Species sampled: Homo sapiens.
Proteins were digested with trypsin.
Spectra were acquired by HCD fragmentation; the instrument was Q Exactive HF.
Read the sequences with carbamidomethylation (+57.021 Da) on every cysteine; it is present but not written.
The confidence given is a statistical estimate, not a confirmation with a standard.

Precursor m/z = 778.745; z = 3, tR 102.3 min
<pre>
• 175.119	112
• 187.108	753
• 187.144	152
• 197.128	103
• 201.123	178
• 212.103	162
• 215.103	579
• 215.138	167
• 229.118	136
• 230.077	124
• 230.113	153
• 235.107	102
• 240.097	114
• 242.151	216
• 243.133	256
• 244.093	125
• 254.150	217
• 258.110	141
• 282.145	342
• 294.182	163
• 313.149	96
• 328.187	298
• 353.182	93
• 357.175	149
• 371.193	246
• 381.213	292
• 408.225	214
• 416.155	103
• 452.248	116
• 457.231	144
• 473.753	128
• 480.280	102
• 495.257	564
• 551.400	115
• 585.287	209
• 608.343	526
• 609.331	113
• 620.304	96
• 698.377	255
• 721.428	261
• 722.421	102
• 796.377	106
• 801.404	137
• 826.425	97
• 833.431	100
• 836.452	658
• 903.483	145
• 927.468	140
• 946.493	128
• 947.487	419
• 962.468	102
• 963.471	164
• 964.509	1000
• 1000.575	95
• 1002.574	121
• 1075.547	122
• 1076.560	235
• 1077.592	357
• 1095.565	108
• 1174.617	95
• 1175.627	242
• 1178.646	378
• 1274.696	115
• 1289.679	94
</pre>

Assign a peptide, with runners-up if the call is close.
DVIEQLQTTQTIQDILSNFK
Confidence in the match: 0.99

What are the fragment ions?
mz,ion
294.182,y2
408.225,y3
495.257,y4
608.343,y5
721.428,y6
836.452,y7
964.509,y8
1077.592,y9
1178.646,y10
215.103,b2
328.187,b3
457.231,b4
585.287,b5
698.377,b6
826.425,b7
927.468,b8
946.493,y8-H2O
947.487,y8-NH3
473.753,y8-H2O²⁺
1289.679,y11-NH3
187.108,a2
187.144,TI-CO internal
197.128,TI-H2O internal
201.123,LS internal
212.103,QT-H2O internal
215.138,TI internal
229.118,DI internal
230.113,QT internal
240.097,EQ-H2O internal
242.151,QL internal
243.133,IE internal
244.093,QD internal
258.110,EQ internal
353.182,IEQ-H2O internal
357.175,IQD internal
371.193,IEQ internal

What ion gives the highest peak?
For m/z 964.509, the assignment is y8: the last 8 residues (QDILSNFK), charge 1+.

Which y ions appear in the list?
y2, y3, y4, y5, y6, y7, y8, y9 and y10.

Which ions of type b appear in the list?
b2, b3, b4, b5, b6, b7 and b8.